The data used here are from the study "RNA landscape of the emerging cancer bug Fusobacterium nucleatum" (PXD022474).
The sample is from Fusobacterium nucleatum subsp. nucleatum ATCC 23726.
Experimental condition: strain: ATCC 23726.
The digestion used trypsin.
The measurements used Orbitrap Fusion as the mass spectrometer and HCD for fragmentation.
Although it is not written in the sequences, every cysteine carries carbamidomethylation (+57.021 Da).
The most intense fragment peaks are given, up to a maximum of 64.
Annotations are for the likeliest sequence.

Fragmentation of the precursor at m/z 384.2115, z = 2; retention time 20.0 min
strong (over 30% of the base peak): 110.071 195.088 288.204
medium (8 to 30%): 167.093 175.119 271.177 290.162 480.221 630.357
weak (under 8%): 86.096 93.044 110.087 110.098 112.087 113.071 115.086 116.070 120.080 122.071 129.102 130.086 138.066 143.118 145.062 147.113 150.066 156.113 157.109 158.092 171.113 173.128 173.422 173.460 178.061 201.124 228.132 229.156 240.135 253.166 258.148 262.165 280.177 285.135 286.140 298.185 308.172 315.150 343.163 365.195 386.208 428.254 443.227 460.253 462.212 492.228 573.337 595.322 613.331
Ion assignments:
- 86.096: imm(L/I)
- 110.071: imm(H)
- 112.087: imm(R-NH3)
- 143.118: GI-CO internal
- 157.109: y(1)-H2O
- 158.092: y(1)-NH3
- 167.093: a(2)
- 171.113: GI internal
- 175.119: y(1)
- 195.088: b(2)
- 271.177: y(2)-NH3
- 280.177: a(3)
- 286.140: IGD internal
- 288.204: y(2)
- 290.162: b(3)-H2O
- 308.172: b(3)
- 343.163: GIGD internal
- 365.195: b(4)
- 386.208: y(3)-NH3
- 443.227: y(4)-NH3
- 460.253: y(4)
- 462.212: b(5)-H2O
- 480.221: b(5)
- 573.337: y(5)
- 613.331: y(6)-NH3
- 630.357: y(6)
Call: HGIGDLR [0.99]
Modified residues: none | Elemental formula: C32H54N12O10 | Monoisotopic mass: 766.4086 Da | Mass error: -0.2 ppm | Share of listed intensity explained: 87% | Cleavages seen: 6 of 6 | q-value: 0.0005 | From protein: Phenylalanine--tRNA ligase alpha subunit (pheS, Q8RHB4) | Protein's organism: Fusobacterium nucleatum | Observed mass: 766.408 Da